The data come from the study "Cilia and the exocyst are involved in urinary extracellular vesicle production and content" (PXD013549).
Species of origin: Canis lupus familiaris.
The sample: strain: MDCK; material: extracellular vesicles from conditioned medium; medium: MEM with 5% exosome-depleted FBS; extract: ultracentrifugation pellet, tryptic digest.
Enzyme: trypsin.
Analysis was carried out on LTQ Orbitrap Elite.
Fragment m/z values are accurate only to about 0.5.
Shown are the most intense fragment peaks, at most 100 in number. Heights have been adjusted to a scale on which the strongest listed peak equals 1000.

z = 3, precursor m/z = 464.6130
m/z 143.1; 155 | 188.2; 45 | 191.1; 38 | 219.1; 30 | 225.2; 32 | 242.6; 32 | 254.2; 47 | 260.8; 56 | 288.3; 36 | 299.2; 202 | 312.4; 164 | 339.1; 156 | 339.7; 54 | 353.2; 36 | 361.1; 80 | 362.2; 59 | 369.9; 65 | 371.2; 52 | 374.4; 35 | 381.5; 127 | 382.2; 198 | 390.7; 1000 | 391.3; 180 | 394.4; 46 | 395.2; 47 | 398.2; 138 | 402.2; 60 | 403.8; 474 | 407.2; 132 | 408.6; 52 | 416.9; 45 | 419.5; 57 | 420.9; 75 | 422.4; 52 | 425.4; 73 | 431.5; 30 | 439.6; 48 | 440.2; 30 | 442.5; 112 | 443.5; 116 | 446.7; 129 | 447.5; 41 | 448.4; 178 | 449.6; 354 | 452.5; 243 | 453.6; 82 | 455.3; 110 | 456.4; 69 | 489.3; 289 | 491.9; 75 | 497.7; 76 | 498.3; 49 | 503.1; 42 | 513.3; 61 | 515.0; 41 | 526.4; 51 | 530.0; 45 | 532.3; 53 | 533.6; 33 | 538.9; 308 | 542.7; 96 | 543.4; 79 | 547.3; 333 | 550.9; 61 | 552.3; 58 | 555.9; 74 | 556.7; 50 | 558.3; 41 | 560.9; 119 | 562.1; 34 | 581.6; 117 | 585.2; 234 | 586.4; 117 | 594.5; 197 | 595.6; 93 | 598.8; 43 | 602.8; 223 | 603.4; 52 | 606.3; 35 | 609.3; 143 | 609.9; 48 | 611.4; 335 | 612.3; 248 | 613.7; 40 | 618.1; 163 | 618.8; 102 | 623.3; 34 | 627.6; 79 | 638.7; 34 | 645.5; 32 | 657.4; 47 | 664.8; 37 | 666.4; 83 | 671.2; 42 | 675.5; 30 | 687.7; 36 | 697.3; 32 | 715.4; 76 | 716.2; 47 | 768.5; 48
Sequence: (cam)-LQVVDRPRPVR, probable, 90%
Theoretical neutral mass: 1390.8157 Da
Precursor error: +1.0 ppm
Explained intensity: 24%
Observed mass: 1390.817 Da
Marked peaks:
371.2,y3
390.7,y6^2
448.4,y7^2
547.3,y9^2
611.4,y10^2
299.2,b2
398.2,b3
768.5,b6
609.3,b10^2
143.1,a1